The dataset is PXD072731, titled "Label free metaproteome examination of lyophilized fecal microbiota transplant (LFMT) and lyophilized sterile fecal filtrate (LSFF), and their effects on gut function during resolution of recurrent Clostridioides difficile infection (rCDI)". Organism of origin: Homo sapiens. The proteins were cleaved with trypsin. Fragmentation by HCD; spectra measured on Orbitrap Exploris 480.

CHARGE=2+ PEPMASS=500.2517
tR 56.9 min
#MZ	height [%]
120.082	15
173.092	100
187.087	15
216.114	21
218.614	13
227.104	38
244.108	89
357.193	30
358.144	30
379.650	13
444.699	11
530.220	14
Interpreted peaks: y_2 at 173.092; a_2 at 216.114; int. PE at 227.104; b_2 at 244.108; b_3 at 357.193; int. PEM at 358.144; y_5 at 530.220
Candidates, best first: {"GWLLPEMPG": "99%"}
Molecular formula: C47H70N10O12S; Monoisotopic mass: 998.4895 Da; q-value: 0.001; Source protein: Methanethiol oxidase (SELENBP1, Q13228); Taxon: Homo sapiens; Precursor neutral mass: 998.489 Da; Order not fixed by the main ion series: G1-W2, P5-M7, P8-G9